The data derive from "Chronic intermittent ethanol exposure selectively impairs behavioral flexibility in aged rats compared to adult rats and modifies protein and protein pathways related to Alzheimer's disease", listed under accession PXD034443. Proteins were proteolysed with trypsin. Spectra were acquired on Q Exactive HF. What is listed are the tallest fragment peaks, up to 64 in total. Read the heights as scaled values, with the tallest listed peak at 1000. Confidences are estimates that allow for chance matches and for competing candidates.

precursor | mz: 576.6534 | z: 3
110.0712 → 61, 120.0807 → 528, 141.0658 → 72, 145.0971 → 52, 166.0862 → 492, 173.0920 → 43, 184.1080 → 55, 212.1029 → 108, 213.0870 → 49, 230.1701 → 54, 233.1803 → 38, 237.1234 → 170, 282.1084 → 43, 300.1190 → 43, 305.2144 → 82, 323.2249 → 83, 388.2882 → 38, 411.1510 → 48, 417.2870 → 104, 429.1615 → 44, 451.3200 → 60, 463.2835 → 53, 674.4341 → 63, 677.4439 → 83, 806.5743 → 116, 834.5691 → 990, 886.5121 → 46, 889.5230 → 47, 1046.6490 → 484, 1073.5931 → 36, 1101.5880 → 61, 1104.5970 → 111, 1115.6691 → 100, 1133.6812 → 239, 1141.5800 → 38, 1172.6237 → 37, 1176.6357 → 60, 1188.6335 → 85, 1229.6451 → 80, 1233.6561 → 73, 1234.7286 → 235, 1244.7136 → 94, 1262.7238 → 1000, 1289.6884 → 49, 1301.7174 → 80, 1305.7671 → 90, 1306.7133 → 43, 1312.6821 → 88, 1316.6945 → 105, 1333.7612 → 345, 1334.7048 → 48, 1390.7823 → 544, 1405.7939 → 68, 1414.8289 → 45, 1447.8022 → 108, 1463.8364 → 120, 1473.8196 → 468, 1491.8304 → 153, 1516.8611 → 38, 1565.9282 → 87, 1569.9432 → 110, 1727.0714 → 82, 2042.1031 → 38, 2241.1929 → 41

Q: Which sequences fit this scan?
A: (tmtpro)-PK(tmtpro)PDSEAGTAF
Reliability: 0.99
Could also be: none

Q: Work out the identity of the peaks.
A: 120.0807: F immonium, 145.0971: int. TA-CO, 166.0862: y1, 173.0920: int. TA, 213.0870: int. PD, 237.1234: y2, 282.1084: int. PDS-H2O, 300.1190: int. PDS, 305.2144: intact tag, 429.1615: int. PDSE, 806.5743: a2, 834.5691: b2, 1046.6490: b4, 1115.6691: b5-H2O, 1133.6812: b5, 1234.7286: a6, 1244.7136: b6-H2O, 1262.7238: b6, 1305.7671: a7, 1333.7612: b7, 1390.7823: b8, 1463.8364: a9, 1473.8196: b9-H2O, 1491.8304: b9